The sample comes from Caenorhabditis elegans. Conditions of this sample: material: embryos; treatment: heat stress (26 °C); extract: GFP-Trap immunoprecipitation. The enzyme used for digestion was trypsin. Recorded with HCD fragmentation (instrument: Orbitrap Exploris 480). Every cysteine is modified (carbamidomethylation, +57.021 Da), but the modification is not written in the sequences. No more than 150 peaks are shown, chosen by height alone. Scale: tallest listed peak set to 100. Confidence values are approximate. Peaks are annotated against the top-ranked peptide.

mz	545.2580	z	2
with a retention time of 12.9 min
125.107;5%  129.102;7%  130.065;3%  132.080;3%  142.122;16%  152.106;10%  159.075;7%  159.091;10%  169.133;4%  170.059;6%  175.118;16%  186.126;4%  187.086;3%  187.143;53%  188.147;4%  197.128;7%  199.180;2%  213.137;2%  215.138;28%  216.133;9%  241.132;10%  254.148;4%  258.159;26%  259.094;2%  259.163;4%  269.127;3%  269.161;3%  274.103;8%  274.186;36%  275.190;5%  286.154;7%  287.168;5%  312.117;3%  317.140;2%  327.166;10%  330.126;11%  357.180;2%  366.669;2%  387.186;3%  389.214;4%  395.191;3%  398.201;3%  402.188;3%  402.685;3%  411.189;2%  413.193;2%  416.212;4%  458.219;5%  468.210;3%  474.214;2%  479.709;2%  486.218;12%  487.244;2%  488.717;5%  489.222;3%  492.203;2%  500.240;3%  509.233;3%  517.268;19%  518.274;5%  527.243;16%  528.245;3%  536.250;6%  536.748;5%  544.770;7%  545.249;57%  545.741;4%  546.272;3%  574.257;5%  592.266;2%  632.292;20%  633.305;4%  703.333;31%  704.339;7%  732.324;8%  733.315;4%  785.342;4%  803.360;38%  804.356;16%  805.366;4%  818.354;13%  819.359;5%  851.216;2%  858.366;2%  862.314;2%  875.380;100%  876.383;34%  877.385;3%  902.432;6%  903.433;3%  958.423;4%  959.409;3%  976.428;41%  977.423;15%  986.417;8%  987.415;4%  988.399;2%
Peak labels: 175.12 is y1 +R, 274.19 is y2 +V, 389.21 is y3 +D, 517.27 is y4 +Q, 632.29 is y5 +D, 703.33 is y6 +A, 818.35 is y7 +D, 875.38 is y8 +G, 976.43 is y9 +T, 488.72 is y9^2, 215.14 is b2 +LT, 387.19 is b4 +GD, 458.22 is b5 +A, 500.24 is y4-17, 858.37 is y8-17, 958.42 is y9-18, 959.41 is y9-17, 479.71 is y9-18^2, 197.13 is b2-18, 254.15 is b3-18, 187.14 is a2, 536.25 is prec-18^2, 159.08 is int(TG), 274.10 is int(TGD), 188.15 is a2 M+1, 275.19 is y2 M+1, 489.22 is y9^2 M+1, 518.27 is y4 M+1, 536.75 is prec-18^2 M+1, 704.34 is y6 M+1, 819.36 is y7 M+1, 876.38 is y8 M+1, 877.39 is y8 M+2, 977.42 is y9 M+1
Possible sequences: {"LTGDADQDVR": "90%"}
PTMs: none
Share of listed intensity explained: 55%
Source protein: Zygote defective protein 9 (zyg-9, G5EEM5)
Residues: 186-195
Organism: Caenorhabditis elegans
Measured neutral mass: 1088.501 Da
Order not fixed by the main ion series: none